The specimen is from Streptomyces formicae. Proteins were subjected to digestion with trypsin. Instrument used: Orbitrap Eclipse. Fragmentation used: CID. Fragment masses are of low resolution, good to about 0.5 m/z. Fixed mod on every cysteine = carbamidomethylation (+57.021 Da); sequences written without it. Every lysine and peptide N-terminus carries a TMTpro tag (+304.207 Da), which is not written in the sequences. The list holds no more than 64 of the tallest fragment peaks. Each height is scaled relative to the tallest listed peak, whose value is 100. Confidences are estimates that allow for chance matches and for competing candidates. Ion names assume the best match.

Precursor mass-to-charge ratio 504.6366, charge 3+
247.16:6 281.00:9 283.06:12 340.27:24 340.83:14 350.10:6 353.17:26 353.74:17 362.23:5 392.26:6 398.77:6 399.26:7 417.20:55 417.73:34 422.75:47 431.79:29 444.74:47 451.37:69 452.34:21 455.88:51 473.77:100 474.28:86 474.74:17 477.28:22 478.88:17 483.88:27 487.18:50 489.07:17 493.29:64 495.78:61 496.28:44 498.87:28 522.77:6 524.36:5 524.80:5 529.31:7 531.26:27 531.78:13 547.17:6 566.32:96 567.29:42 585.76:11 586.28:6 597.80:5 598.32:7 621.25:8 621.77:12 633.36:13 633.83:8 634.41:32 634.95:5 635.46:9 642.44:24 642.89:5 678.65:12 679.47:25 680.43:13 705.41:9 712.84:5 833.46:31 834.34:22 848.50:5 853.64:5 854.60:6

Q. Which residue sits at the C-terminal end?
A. Lysine [K].

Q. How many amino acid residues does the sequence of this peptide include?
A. 8 amino acid residues.

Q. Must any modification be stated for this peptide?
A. No reportable modification.

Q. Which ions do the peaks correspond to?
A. 473.77 b6++; 566.32 y2; 451.37 y1; 417.20 b5++; 567.29 y2 isotope; 634.41 b3; 833.46 b5; 498.87 precursor-H2O+++; 531.26 b7++; 353.17 b4++; 679.47 y3; 340.27 y3++; 477.28 a2; 452.34 y1 isotope; 680.43 y3 isotope; 705.41 b4

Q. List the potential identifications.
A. LSEAQLDK, confident

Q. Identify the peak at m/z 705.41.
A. What appears at m/z 705.41 is b4, namely the first 4 residues (LSEA), charge 1+.

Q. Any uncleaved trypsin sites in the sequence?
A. None.